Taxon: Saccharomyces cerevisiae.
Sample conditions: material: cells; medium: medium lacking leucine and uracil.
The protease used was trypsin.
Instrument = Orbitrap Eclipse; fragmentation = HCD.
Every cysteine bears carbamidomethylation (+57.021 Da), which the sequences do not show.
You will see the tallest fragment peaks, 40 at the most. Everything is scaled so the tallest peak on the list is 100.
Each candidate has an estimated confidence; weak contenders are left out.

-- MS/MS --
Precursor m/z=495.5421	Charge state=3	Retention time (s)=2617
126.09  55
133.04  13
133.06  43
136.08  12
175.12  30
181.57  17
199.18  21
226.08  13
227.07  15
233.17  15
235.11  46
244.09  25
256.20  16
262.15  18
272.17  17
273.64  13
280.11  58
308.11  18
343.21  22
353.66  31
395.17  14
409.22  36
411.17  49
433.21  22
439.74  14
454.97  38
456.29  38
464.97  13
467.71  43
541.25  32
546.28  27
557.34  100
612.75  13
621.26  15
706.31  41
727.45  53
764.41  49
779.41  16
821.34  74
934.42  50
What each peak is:
ion	m/z
y1	175.12
y2	262.15
y3	409.22
y4	546.28
y4++	273.64
y5	706.31
y5++	353.66
y6	821.34
y6++	411.17
y7	934.42
y7++	467.71
y8++	541.25
y9++	621.26
b2	244.09
y9-NH3++	612.75
b2-H2O	226.08
b2-NH3	227.07
int. FS	235.11
int. CF-CO	280.11
int. CF	308.11
immonium C(cam)	133.04
Ranked matches:
  DQCFLDCHFSR [99%]
Modified residues: only the fixed ones; Elemental formula: C62H89N19O20S2; Bonds covered: 9 of 10; Protein's organism: Saccharomyces cerevisiae; Neutral mass: 1483.604 Da; Order not shown by the fragments: D1-Q2